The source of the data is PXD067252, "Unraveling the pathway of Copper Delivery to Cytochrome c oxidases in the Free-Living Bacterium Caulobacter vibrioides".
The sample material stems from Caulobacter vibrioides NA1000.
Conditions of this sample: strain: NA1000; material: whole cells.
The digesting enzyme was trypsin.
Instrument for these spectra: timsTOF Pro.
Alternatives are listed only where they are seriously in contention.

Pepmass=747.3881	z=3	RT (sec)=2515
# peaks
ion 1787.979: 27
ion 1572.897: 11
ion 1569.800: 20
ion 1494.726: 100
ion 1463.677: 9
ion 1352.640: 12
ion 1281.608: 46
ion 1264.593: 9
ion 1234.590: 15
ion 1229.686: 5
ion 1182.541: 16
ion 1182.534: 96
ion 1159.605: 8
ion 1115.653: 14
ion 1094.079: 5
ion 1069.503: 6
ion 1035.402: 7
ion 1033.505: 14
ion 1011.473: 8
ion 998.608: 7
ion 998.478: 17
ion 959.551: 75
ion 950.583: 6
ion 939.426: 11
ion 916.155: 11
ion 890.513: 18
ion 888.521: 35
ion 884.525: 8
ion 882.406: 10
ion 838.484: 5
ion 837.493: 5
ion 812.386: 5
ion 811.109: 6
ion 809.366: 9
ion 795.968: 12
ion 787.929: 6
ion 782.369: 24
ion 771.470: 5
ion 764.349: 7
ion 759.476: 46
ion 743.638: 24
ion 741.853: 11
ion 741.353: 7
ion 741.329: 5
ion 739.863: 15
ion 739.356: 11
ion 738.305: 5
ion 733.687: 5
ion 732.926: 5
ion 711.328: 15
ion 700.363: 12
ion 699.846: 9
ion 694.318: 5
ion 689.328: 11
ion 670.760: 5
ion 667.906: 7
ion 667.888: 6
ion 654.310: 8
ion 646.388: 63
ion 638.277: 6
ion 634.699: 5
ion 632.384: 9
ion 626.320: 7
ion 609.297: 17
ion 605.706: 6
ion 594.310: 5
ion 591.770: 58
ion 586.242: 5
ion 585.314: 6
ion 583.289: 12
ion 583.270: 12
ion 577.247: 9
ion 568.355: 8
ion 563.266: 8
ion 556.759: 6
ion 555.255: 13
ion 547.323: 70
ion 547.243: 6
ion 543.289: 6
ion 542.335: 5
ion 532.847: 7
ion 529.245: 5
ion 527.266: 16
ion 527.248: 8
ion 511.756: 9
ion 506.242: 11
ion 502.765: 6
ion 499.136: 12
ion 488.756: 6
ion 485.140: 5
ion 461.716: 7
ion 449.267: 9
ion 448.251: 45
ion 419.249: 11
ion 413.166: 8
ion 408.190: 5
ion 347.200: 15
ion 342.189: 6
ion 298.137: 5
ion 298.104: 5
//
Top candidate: APEADVAGATGANGVAELVVTATR (99%)
Calculated mass: 2239.1444 Da
Precursor error: -0.9 ppm
Cleavages seen: 15 of 23
From protein: Vitamin B12 receptor (CCNA_01826, A0A0H3C7I0)
Residues: 27-50
Organism: Caulobacter vibrioides
Labelled peaks: y3 = 347.200, y4 = 448.251, y5 = 547.323, y6 = 646.388, y7 = 759.476, y8 = 888.521, y9 = 959.551, y11 = 1115.653, y12 = 1229.686, b3 = 298.137, b6 = 583.270, b7 = 654.310, b8 = 711.328, b9 = 782.369, b12 = 1011.473, b14 = 1182.541, b15 = 1281.608, b16 = 1352.640, y17-NH3 = 1569.800, b9-H2O = 764.349, b15-NH3 = 1264.593, b17-H2O = 1463.677, internal PEAD = 413.166